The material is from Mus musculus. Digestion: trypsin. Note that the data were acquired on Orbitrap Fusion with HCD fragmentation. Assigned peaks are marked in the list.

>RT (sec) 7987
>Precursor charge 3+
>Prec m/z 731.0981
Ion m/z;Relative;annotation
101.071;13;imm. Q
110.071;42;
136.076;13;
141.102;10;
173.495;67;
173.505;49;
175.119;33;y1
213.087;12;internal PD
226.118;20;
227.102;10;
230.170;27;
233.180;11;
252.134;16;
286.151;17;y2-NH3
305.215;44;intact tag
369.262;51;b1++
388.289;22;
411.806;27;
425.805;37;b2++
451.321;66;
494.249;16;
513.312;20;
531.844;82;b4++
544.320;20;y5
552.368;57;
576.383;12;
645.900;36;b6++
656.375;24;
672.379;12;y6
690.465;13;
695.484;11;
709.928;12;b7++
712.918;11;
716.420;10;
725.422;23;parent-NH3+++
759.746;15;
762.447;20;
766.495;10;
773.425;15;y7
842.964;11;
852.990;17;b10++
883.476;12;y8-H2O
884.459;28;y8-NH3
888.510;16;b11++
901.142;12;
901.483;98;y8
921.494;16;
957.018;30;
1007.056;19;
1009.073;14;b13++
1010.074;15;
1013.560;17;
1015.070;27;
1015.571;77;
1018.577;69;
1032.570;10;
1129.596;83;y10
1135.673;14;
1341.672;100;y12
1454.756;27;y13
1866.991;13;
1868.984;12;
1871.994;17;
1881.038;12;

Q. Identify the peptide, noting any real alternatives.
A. (tmtpro)-K(tmtpro)LPDLDQTQGALQR
Est. probability: 99%

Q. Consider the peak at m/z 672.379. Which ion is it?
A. What appears at m/z 672.379 is y6, namely the last 6 residues (QGALQR), charge 1+.